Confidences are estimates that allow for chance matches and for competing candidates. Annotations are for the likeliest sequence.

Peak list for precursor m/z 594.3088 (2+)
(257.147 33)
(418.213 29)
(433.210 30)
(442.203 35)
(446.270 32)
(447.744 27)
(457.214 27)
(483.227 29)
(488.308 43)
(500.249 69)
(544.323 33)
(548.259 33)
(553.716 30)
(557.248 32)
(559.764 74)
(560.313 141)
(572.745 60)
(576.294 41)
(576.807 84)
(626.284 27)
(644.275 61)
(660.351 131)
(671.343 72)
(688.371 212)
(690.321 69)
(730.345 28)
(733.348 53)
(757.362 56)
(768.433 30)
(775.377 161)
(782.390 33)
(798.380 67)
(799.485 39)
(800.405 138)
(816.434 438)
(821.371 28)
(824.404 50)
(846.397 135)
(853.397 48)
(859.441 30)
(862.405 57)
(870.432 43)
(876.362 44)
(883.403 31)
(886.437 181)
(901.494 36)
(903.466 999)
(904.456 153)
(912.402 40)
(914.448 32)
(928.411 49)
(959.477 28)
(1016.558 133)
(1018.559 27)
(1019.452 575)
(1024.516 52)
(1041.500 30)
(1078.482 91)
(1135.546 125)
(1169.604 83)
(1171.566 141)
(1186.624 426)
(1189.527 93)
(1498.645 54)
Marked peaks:
ion	m/z
y3	446.270
y4	560.313
y5	688.371
y6	816.434
y7	903.466
y8	1016.558
b5	500.249
b8	928.411
b9	1041.500
y5-NH3	671.343
y7-NH3	886.437
b5-NH3	483.227
Best match: GNLSQQNWIK
Est. probability: 0.99
Also possible: n/a
Modified residues: none
Molecular formula: C52H82N16O16
Theoretical neutral mass: 1186.6095 Da
Share of listed intensity explained: 38%
Bonds covered: 8 of 9
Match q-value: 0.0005
Protein match: GRIP domain-containing protein (PDIGIT_LOCUS11855, A0A9W4XV08)
Species: Periconia digitata
Order not shown by the fragments: G1-N2

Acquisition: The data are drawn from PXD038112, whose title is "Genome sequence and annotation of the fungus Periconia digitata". Sample organism: Periconia digitata. Sample conditions: strain: Y3 (CNCM I-4278); material: mycelium. Digest: trypsin. What were the spectra measured on? timsTOF Pro.